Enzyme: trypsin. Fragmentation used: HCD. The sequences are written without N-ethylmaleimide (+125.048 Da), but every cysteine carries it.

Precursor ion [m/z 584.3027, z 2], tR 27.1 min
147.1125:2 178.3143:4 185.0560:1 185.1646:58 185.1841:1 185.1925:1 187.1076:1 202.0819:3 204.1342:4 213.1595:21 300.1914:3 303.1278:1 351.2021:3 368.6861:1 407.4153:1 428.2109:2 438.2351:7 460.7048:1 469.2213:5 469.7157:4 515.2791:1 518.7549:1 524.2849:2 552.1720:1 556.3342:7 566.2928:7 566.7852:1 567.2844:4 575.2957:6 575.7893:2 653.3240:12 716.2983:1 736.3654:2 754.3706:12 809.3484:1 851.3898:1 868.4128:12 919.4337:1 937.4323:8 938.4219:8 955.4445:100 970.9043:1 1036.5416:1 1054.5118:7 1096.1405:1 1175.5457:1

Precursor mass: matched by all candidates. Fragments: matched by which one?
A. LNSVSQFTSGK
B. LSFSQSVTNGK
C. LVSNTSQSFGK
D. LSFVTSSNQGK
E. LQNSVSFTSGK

C; LVSNTSQSFGK.

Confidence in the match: 0.99
Matched peaks:
* 147.1125 = y1
* 204.1342 = y2
* 351.2021 = y3
* 438.2351 = y4
* 566.2928 = y5
* 653.3240 = y6
* 754.3706 = y7
* 868.4128 = y8
* 955.4445 = y9
* 1054.5118 = y10
* 213.1595 = b2
* 300.1914 = b3
* 515.2791 = b5
* 187.1076 = y2-NH3
* 736.3654 = y7-H2O
* 368.6861 = y7-H2O 2+
* 851.3898 = y8-NH3
* 937.4323 = y9-H2O
* 938.4219 = y9-NH3
* 469.2213 = y9-H2O 2+
* 469.7157 = y9-NH3 2+
* 518.7549 = y10-H2O 2+
* 185.1646 = a2
* 575.2957 = prec-H2O 2+
* 575.7893 = prec-NH3 2+
* 202.0819 = internal SN
* 303.1278 = internal SNT